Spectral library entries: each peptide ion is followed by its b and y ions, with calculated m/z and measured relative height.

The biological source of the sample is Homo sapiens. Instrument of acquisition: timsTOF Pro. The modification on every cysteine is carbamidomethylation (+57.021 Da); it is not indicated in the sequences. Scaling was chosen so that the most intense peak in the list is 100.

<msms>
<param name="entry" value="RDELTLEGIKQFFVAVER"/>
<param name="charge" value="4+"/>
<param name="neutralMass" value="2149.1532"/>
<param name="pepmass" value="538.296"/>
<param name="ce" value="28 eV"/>
<mz_array>1027.542 995.531 914.458 857.436 838.954 789.420 768.433 728.394 720.404 715.886 711.891 642.351 615.310 573.336 514.275 514.262 498.269 474.267 401.178 304.162 287.171</mz_array>
<intensity_array>51.2 44.8 54.4 54.4 51.2 50.4 64.8 36.0 61.6 55.2 72.8 18.4 73.6 40.8 49.6 65.6 87.2 60.0 53.6 75.2 100.0</intensity_array>
<label>"b9" "y8" "b8" "b7" "b14^2" "b13^2" "y13^2" "b6" "y6" "b12^2" "y12^2" "b11^2" "b5" "y5" "b9^2" "b4" "y8^2" "y4" "b3" "y2" "y5^2"</label>
</msms>

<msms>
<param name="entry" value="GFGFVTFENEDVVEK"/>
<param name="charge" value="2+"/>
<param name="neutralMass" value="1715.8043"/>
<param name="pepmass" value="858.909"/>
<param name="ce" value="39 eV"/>
<mz_array>1308.632 1209.563 1108.516 999.457 961.447 832.405 756.372 718.362 589.319 508.255 409.187 375.224 276.155 262.119</mz_array>
<intensity_array>33.1 59.3 22.1 42.1 49.7 34.5 45.5 47.6 31.7 57.2 43.5 100.0 75.9 80.0</intensity_array>
<label>"y11" "y10" "y9" "b9" "y8" "y7" "b7" "y6" "y5" "b5" "b4" "y3" "y2" "b3"</label>
</msms>

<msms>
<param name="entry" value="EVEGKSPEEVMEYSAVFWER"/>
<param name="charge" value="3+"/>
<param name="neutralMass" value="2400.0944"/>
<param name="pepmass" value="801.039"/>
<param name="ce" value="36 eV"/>
<mz_array>1317.593 1057.510 985.447 894.447 807.415 736.378 727.362 637.309 630.309 542.761 493.227 490.241</mz_array>
<intensity_array>53.2 51.1 85.1 72.4 97.9 72.4 78.7 84.0 93.6 88.3 100.0 76.6</intensity_array>
<label>"y10" "y8" "b9" "y7" "y6" "y5" "b7" "y4" "b6" "b10^2" "b9^2" "y3"</label>
</msms>

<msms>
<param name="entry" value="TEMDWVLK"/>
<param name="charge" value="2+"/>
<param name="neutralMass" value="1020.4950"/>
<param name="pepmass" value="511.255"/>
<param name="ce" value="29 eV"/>
<mz_array>920.455 791.412 762.313 663.244 660.372 545.345 477.165 362.138 359.265 260.197 231.098</mz_array>
<intensity_array>31.3 77.5 14.9 23.1 100.0 86.5 13.2 19.1 7.3 18.8 16.5</intensity_array>
<label>"y7" "y6" "b6" "b5" "y5" "y4" "b4" "b3" "y3" "y2" "b2"</label>
</msms>

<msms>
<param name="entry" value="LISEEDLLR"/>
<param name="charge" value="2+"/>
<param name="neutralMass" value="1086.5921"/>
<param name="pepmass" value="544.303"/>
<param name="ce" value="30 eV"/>
<mz_array>974.515 861.431 774.399 687.320 645.357 516.314 443.250 401.287 314.207 227.175</mz_array>
<intensity_array>9.1 100.0 9.9 9.9 12.5 23.2 11.3 23.6 10.8 9.9</intensity_array>
<label>"y8" "y7" "y6" "b6" "y5" "y4" "b4" "y3" "b3" "b2"</label>
</msms>

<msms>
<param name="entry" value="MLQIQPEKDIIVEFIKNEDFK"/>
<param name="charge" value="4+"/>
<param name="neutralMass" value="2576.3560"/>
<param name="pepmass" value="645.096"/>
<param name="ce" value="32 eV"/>
<mz_array>1268.652 1040.541 893.473 840.428 780.389 655.363 538.251 409.208 294.181</mz_array>
<intensity_array>58.8 48.2 27.1 100.0 71.8 89.4 84.7 75.3 25.9</intensity_array>
<label>"y10" "y8" "y7" "b7" "y6" "b11^2" "y4" "y3" "y2"</label>
</msms>

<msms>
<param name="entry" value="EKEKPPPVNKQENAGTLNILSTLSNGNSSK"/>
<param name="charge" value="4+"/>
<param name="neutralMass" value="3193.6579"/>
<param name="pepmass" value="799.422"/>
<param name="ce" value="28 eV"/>
<mz_array>1107.564 994.480 930.994 907.448 806.441 806.400 795.418 759.899 693.316 606.284 554.286 515.282 497.744 492.241 454.228 435.220 303.646</mz_array>
<intensity_array>55.6 5.9 34.6 31.4 5.9 34.6 71.9 53.6 100.0 77.1 63.4 58.8 40.5 47.1 58.2 68.0 59.5</intensity_array>
<label>"y11" "y10" "b17^2" "y9" "b7" "y8" "b14^2" "b13^2" "y7" "y6" "y11^2" "b4" "y10^2" "y5" "y9^2" "y4" "y6^2"</label>
</msms>

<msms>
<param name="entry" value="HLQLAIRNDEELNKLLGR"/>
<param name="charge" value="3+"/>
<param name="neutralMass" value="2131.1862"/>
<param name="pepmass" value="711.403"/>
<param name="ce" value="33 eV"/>
<mz_array>1319.670 1300.686 1186.643 1071.616 998.071 979.545 946.558 942.573 941.529 877.500 837.950 820.958 813.531 728.897 700.446 676.414 660.339 586.404 563.330 531.296 492.293 458.309 416.761 379.209 345.224 251.150</mz_array>
<intensity_array>49.3 23.2 24.1 21.2 31.5 27.1 22.2 28.1 86.2 21.2 36.9 50.7 33.5 33.0 16.7 31.5 23.6 44.8 32.0 4.9 25.1 34.5 48.8 41.9 43.4 100.0</intensity_array>
<label>"b11" "y11" "y10" "y9" "y17^2" "b17^2" "b8" "y8" "y16^2" "y15^2" "b14^2" "y14^2" "y7" "y12^2" "y6" "b6" "b11^2" "y5" "b5" "b9^2" "b4" "y4" "b7^2" "b3" "y3" "b2"</label>
</msms>

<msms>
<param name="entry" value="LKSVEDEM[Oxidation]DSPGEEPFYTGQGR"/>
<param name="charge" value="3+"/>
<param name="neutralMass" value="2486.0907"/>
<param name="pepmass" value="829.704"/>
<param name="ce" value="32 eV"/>
<mz_array>1562.653 1150.493 925.453 828.400 801.399 781.830 717.309 712.826 681.331 669.310 575.750 532.234 518.268 463.230 428.287 417.220 360.199</mz_array>
<intensity_array>25.4 46.0 28.1 45.5 21.2 63.5 51.3 45.5 45.5 69.3 55.0 63.5 40.2 97.9 33.9 100.0 30.7</intensity_array>
<label>"b14" "b10" "y8" "y7" "b7" "b14^2" "b13^2" "y13^2" "y6" "y12^2" "b10^2" "b9^2" "y5" "y8^2" "b4" "y4" "y3"</label>
</msms>

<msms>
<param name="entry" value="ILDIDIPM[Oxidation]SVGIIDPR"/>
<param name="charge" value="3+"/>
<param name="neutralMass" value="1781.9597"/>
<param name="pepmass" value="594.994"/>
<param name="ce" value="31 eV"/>
<mz_array>1100.577 856.489 780.450 683.397 670.388 613.367 570.313 550.792 342.202 272.172</mz_array>
<intensity_array>29.0 50.3 42.0 32.0 59.8 100.0 27.2 34.3 31.4 62.1</intensity_array>
<label>"y10" "y8" "b7" "b6" "y6" "y5" "b5" "y10^2" "b3" "y2"</label>
</msms>

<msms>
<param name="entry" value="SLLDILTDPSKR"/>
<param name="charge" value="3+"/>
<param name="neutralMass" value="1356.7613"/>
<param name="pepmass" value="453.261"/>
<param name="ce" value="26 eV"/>
<mz_array>1044.568 929.541 816.457 703.373 655.403 602.326 579.330 542.318 522.788 487.299 465.274 429.234 408.732 390.246 314.207 303.214 244.153 201.123</mz_array>
<intensity_array>19.7 31.8 45.1 61.3 47.4 69.4 22.0 7.5 44.5 60.7 49.1 37.0 51.5 27.7 59.5 100.0 35.3 41.6</intensity_array>
<label>"y9" "y8" "y7" "y6" "b6" "y5" "y10^2" "b5" "y9^2" "y4" "y8^2" "b4" "y7^2" "y3" "b3" "y2" "y4^2" "b2"</label>
</msms>

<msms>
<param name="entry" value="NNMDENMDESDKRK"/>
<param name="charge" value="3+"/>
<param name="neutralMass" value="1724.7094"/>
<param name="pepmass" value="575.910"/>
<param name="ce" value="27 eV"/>
<mz_array>877.437 762.410 749.319 683.799 633.368 626.285 604.203 561.764 431.309 381.709 360.134</mz_array>
<intensity_array>30.3 45.5 56.8 83.3 81.1 54.5 30.3 59.1 52.3 100.0 75.0</intensity_array>
<label>"y7" "y6" "y12^2" "y11^2" "y5" "y10^2" "b5" "y9^2" "y3" "y6^2" "b3"</label>
</msms>